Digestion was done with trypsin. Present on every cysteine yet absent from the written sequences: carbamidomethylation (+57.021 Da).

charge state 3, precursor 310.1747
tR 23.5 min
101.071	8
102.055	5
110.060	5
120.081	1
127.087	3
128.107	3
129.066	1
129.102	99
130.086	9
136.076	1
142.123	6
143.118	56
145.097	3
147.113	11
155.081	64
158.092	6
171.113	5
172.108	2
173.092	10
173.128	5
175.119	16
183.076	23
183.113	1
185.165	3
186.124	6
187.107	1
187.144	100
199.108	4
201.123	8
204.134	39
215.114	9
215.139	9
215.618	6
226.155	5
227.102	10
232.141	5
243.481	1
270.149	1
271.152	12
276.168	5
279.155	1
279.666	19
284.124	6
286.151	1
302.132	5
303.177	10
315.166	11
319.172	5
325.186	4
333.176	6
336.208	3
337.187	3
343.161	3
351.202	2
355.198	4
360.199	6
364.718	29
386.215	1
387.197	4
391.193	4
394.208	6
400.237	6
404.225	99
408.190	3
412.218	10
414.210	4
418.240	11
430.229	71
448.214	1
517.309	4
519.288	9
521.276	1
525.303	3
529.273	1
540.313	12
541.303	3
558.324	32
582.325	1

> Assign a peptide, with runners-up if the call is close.
EAGIKPEGK
Probability correct: 0.99
Also possible: none

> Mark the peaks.
102.055	a1
129.102	y1-H2O
130.086	y1-NH3
147.113	y1
173.092	a2
183.076	b2-H2O
186.124	y2-H2O
187.107	y2-NH3
204.134	y2
215.618	y4^2
243.481	y7^3
271.152	y5-NH3^2
279.666	y5^2
284.124	PEG internal
315.166	y3-H2O
333.176	y3
336.208	y6^2
337.187	KPE-H2O internal
355.198	KPE internal
364.718	y7^2
400.237	y8^2
412.218	y4-H2O
430.229	y4
540.313	y5-H2O
541.303	y5-NH3
558.324	y5